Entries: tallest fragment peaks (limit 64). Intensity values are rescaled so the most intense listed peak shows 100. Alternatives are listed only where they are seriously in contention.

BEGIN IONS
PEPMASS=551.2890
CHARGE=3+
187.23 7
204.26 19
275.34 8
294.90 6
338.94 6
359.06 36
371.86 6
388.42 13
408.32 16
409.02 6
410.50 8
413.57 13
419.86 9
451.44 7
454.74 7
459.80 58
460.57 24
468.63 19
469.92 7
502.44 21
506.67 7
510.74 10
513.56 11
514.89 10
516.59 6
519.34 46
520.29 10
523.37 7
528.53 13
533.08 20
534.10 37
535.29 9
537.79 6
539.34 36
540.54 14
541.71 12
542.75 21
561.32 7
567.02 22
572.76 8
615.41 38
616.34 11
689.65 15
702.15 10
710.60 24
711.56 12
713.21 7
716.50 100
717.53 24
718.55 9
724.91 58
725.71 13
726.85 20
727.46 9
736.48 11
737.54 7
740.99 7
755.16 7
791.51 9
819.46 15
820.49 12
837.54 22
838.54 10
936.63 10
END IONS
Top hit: LTQDDYTVTINLAGK, 0.99
Elemental formula: C72H118N18O26
Monoisotopic mass: 1650.8465 Da
Precursor error: -0.8 ppm
Interpreted peaks:
m/z 716.50: y7
m/z 724.91: b13++
m/z 459.80: b8-H2O++
m/z 519.34: b9++
m/z 615.41: y6
m/z 359.06: y7++
m/z 717.53: y7 M+1
m/z 710.60: y13-H2O++
m/z 837.54: b7
m/z 567.02: b10-H2O++
m/z 502.44: y5
m/z 204.26: y2
m/z 408.32: y8++
m/z 819.46: b7-H2O
m/z 689.65: b12++
m/z 388.42: y4
m/z 616.34: y6 M+1
m/z 736.48: b6
m/z 936.63: b8
m/z 838.54: b7 M+1
m/z 410.50: b7-H2O++
m/z 275.34: y3
m/z 737.54: b6 M+1

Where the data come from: Species in the dataset: Bathymodiolus thermophilus and Bathymodiolus azoricus. Sample details: material: gill tissue. The peptides come from proteins digested with trypsin. Fragment tolerance: 0.5 m/z.